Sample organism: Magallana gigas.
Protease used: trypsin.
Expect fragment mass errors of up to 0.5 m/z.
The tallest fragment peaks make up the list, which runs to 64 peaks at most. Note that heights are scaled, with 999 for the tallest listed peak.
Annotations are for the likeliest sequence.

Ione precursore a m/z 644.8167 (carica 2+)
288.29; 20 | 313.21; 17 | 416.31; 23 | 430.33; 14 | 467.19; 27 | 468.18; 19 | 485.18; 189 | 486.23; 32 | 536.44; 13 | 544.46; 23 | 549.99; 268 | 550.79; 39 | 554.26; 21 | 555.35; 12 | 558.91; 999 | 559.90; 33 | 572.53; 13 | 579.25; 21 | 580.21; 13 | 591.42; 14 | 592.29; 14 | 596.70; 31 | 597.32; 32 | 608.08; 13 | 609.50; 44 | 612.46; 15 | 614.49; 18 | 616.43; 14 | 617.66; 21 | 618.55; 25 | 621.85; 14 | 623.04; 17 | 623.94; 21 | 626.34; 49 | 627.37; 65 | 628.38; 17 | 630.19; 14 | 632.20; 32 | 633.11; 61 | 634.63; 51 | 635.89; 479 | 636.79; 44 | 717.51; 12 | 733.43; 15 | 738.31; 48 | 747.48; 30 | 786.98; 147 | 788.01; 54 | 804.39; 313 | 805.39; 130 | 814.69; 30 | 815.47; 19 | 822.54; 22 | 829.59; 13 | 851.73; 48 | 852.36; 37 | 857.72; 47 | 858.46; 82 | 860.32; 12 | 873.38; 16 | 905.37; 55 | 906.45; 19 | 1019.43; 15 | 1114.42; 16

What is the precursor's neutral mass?
Result 1287.619 Da; calc: (m/z − 1.00728) × 2.

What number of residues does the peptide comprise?
11 amino acid residues.

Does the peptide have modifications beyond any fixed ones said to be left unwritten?
None to report.

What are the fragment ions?
y2 +LR = 288.29, y3 +Q = 416.31, y4 +Y = 579.25, y6 +PQ = 804.39, y7 +T = 905.37, y9++ +PN = 558.91, b5 = 485.18, y9-H2O++ = 549.99, b5-H2O = 467.19, a6 = 554.26, precursor-H2O++ = 635.89, b5 isotope = 486.23, y6 isotope = 805.39, y7 isotope = 906.45

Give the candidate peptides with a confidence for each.
GDPNTPQYQLR (0.99)

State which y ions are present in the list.
y2, y3, y4, y6, y7 and y9.

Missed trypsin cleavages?
No missed sites.

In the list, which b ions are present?
b5.